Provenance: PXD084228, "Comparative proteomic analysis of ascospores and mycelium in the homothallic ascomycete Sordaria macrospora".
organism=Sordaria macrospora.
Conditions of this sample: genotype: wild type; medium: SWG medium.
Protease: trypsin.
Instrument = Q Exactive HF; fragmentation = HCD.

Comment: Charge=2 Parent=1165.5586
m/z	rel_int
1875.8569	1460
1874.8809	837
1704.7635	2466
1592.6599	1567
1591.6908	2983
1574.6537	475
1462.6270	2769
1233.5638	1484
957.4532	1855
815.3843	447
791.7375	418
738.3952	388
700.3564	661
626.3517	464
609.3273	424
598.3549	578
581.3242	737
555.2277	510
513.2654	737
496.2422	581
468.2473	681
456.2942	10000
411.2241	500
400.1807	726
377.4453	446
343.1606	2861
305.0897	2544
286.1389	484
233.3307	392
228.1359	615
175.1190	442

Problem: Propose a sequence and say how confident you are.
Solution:
- LNDLGLIENDFEAADEDPALR (near certain, 99%)

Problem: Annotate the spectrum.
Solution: 175.1190: y1; 456.2942: y4; 700.3564: y6; 815.3843: y7; 957.4532: y9; 1233.5638: y11; 1462.6270: y13; 1591.6908: y14; 1704.7635: y15; 1874.8809: y17; 228.1359: b2; 343.1606: b3; 513.2654: b5; 626.3517: b6; 1574.6537: y14-NH3; 496.2422: b5-NH3; 609.3273: b6-NH3; 598.3549: a6; 286.1389: int DLG; 400.1807: int NDLG